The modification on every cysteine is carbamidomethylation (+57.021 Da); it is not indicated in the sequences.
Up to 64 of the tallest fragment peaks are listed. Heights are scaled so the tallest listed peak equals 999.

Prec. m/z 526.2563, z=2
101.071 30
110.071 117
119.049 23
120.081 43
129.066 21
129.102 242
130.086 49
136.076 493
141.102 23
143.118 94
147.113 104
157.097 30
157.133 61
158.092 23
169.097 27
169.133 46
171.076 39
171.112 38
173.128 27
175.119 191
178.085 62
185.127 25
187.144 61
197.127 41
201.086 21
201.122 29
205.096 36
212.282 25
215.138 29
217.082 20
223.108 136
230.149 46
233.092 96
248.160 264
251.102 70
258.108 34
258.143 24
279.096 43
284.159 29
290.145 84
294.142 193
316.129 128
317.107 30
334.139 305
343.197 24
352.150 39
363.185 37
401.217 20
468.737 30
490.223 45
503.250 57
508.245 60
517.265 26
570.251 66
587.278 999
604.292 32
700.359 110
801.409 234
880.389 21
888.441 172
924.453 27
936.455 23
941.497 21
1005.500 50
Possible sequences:
  YSTLPAEDR	99%
Formula: C45H70N12O17
Theoretical neutral mass: 1050.4982 Da
Mass error: -0.1 ppm
Explained intensity: 61%
Cleavages seen: 7 of 8
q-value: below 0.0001
Measured neutral mass: 1050.498 Da
Peak identities: imm. Y 136.076, int(PA-CO) 141.102, y1-NH3+ 158.092, int(PA) 169.097, y1+ 175.119, int(TL-CO) 187.144, int(TL-H2O) 197.127, int(AE) 201.086, int(TL) 215.138, a2+ 223.108, b2-H2O+ 233.092, b2+ 251.102, y2+ 290.145, y5++ 294.142, b3-H2O+ 334.139, b3+ 352.150, y4+ 490.223, y5-NH3+ 570.251, y5+ 587.278, y6+ 700.359, y7+ 801.409, y8+ 888.441

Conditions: The sample was sourced from Mus musculus. Sample conditions: genotype: wild type; material: lung; extract: integral membrane fraction (carbonate-extracted); time: adult. Digestion was done with trypsin.